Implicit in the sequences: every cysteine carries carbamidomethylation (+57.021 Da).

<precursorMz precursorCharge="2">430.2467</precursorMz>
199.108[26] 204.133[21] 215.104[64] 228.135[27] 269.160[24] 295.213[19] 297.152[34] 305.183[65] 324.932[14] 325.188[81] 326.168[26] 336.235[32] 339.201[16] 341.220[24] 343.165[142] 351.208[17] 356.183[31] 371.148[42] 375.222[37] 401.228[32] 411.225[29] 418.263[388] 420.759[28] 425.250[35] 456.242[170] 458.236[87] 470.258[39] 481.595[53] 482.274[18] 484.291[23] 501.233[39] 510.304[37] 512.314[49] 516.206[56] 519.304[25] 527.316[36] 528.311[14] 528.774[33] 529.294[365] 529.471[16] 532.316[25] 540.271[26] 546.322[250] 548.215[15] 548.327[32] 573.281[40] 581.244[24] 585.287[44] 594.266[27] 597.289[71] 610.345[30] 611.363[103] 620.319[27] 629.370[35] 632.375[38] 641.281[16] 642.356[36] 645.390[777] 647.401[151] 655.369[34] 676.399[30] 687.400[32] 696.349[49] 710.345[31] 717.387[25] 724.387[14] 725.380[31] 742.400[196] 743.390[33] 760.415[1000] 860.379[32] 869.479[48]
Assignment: VDVQITGK
Match confidence: confident
Lower-ranked matches: none in contention
PTMs: none
Elemental formula: C37H66N10O13
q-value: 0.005
What each peak is: {"y7+": 760.415, "y6+": 645.390, "y4+": 418.263, "y5-NH3+": 529.294, "y5+": 546.322, "y7-H2O+": 742.400, "internal DVQI": 456.242, "y3+": 305.183, "b2+": 215.104, "b7-NH3+": 696.349, "y7-NH3+": 743.390, "internal VQ": 228.135, "y2+": 204.133, "y5-H2O+": 528.311}

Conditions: The sample was digested using trypsin. Note that the instrument was timsTOF Pro.